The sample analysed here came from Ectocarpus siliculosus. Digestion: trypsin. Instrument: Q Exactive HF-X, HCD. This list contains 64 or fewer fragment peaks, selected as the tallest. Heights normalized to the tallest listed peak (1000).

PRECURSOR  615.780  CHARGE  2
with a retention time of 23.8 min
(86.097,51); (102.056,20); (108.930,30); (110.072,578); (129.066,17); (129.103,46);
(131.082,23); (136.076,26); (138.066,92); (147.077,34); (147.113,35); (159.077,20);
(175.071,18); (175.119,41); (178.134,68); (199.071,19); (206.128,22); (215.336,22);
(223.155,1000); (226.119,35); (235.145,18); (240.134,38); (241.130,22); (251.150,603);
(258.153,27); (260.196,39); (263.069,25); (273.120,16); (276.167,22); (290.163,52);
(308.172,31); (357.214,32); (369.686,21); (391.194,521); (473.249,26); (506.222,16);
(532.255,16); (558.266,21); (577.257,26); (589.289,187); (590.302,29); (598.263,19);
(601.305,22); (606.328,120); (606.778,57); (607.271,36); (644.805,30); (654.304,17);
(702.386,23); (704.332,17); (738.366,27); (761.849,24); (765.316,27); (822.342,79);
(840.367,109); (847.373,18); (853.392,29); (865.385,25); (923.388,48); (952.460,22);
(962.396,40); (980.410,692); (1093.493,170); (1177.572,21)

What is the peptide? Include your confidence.
HIGTGGMADTRD
ID confidence: high, 99%

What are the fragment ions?
y3 +TRD at 391.194; y4 +D at 506.222; y5 +A at 577.257; y7 +GM at 765.316; y8 +G at 822.342; y9 +T at 923.388; y10 +G at 980.410; y11 +I at 1093.493; b2 +HI at 251.150; b3 +G at 308.172; b7 at 654.304; b9 +AD at 840.367; y2-NH3 at 273.120; y10-H2O at 962.396; b3-H2O at 290.163; a2 at 223.155; parent-H2O(2+) at 606.778; parent-NH3(2+) at 607.271; int(GT-CO) at 131.082; int(GT) at 159.077; imm L/I at 86.097; imm H at 110.072

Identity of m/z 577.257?
Peak at m/z 577.257, assigned y5: the last 5 residues (ADTRD), charge 1+.

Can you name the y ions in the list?
y3, y4, y5, y7, y8, y9, y10 and y11.

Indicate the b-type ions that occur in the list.
b2, b3, b7 and b9.

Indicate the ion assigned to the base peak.
Ion: a2. m/z: 223.155. Corresponds to the first 2 residues (HI), charge 1+, minus CO.